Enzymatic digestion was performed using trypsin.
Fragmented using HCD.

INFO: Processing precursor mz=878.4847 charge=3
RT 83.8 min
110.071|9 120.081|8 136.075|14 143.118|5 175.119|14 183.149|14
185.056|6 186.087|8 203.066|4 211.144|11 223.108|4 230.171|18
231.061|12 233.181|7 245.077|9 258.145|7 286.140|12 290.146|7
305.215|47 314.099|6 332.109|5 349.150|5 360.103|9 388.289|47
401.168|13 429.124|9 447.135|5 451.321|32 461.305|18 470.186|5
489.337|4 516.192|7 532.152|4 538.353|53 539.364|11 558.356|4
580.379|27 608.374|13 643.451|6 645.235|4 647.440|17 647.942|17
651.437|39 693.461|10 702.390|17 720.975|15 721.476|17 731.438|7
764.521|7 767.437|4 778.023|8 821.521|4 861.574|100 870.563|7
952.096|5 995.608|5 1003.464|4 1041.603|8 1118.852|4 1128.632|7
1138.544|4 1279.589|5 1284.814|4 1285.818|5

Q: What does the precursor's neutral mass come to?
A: 2632.432 Da, which is the difference m/z − 1.00728 multiplied by 3.

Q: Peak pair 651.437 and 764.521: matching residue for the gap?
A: The gap amounts to 113.084; the matching residue is leucine or isoleucine (L/I) at residue mass 113.084.

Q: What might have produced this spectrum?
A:
  DGIDDESYGQIFK(+304.21)PIISK(+304.21), probability 0.99

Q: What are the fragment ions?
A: 861.574 is y5, 538.353 is y2, 305.215 is cleaved tag, 651.437 is y3, 451.321 is y1, 721.476 is y7(2+) M+1, 647.942 is y6(2+) M+1, 647.440 is y6(2+), 720.975 is y7(2+), 136.075 is Imm-Y, 401.168 is b4, 286.140 is b3, 693.461 is internal-IFK(+304.21), 360.103 is internal-DDE, 120.081 is Imm-F, 764.521 is y4, 258.145 is a3, 516.192 is b5, 643.451 is internal-K(+304.21)PI, 314.099 is internal-DES-18, 447.135 is internal-DDES, 349.150 is internal-YGQ, 332.109 is internal-DES, 821.521 is internal-QIFK(+304.21), 645.235 is b6

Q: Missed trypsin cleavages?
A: There are none.

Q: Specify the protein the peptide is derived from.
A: Histone deacetylase 2 (HDAC2, Q92769), residues 231 to 248.

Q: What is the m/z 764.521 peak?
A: m/z 764.521 is due to y4, that is, the last 4 residues (IISK), charge 1+.